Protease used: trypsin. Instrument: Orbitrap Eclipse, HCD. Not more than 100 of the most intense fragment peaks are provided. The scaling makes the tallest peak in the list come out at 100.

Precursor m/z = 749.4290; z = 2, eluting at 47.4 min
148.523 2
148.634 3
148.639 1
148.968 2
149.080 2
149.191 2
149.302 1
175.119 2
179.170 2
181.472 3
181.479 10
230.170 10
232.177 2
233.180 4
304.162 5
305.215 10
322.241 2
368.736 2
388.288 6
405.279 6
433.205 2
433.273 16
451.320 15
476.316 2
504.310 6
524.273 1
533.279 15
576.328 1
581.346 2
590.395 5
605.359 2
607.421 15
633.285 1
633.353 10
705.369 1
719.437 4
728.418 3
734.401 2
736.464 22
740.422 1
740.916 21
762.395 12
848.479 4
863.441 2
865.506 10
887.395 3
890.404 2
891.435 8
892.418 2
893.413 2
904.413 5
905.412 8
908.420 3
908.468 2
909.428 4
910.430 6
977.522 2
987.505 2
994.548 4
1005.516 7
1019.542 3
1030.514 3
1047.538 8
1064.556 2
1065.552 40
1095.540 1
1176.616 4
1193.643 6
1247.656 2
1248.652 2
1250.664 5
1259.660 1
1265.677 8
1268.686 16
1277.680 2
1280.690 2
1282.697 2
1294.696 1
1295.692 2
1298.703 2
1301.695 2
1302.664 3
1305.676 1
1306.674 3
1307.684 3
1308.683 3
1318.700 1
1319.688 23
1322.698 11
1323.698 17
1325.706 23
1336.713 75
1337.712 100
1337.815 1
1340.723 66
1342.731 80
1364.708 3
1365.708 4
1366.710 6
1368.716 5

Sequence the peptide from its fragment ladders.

The precursor ion at m/z 749.4290 carries charge 2+, so its neutral mass is 1496.843 Da.

y ladder, starting at 19.018 for water plus a proton, read from the C-terminus:
y1 451.320: +432.302 = K(+304.21)
y2 607.421: +156.101 = R
y3 736.464: +129.043 = E
y4 865.506: +129.042 = E
y5 994.548: +129.042 = E
Beyond the last y ion, up to the whole peptide (MH+): 503.30 = a gap that may be A + Q, after taking off the terminal +304.21 (this step gives no order)

b-ion ladder, read starting at the N-terminus, from a single proton (1.007):
b1 433.273: +432.266 = Q with the terminal +304.21
b2 504.310: +71.037 = A
b3 633.353: +129.043 = E
b4 762.395: +129.042 = E
b5 891.435: +129.040 = E
b6 1047.538: +156.103 = R
Mass difference, last b ion to MH+ minus H2O: 432.30 = K(+304.21)

The spectrum is assigned to (tmtpro)-QAEEERK(tmtpro), calculated mass 1496.844 Da.

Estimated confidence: very strong
Fragment ions: 305.215 = cleaved tag | 405.279 = a1 | 433.273 = b1 | 451.320 = y1 | 476.316 = a2 | 504.310 = b2 | 524.273 = b6++ | 590.395 = y2-NH3 | 605.359 = a3 | 607.421 = y2 | 633.353 = b3 | 719.437 = y3-NH3 | 734.401 = a4 | 736.464 = y3 | 740.422 = precursor-H2O++ | 740.916 = precursor-NH3++ | 762.395 = b4 | 848.479 = y4-NH3 | 863.441 = a5 | 865.506 = y4 | 891.435 = b5 | 977.522 = y5-NH3 | 994.548 = y5 | 1019.542 = a6 | 1030.514 = b6-NH3 | 1047.538 = b6